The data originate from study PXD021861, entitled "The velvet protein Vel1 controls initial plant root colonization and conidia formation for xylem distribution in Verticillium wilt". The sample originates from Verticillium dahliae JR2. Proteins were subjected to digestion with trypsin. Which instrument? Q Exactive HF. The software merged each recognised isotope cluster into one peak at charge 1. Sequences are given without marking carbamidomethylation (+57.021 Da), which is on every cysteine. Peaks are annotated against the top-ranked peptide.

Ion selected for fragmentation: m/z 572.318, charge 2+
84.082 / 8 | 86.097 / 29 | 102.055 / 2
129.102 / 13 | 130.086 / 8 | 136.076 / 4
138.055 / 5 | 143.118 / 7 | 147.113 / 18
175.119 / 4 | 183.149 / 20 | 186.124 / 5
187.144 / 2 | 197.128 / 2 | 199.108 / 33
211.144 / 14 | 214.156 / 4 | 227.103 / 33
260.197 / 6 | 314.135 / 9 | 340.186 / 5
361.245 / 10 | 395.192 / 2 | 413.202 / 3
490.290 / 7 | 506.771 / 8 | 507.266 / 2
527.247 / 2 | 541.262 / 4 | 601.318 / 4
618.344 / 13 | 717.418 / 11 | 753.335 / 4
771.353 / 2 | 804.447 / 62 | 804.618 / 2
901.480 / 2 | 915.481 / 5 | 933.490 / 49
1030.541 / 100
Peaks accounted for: 147.11 = y1, 260.20 = y2, 361.25 = y3, 490.29 = y4, 618.34 = y5, 717.42 = y6, 804.45 = y7, 933.49 = y8, 1030.54 = y9, 211.14 = b2, 340.19 = b3, 129.10 = y1-H2O, 130.09 = y1-NH3, 601.32 = y5-NH3, 915.48 = y8-H2O, 506.77 = y9-H2O++, 507.27 = y9-NH3++, 183.15 = a2, 199.11 = PE-CO internal, 227.10 = PE internal, 314.14 = PES internal, 413.20 = PESV internal, 541.26 = PESVQ internal, 84.08 = K-NH3 immonium, 86.10 = L/I immonium, 102.06 = E immonium
Peptide call: LPESVQETIK, probability 99%
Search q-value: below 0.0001; Neutral mass: 1142.621 Da; Residues whose order the peaks leave open: none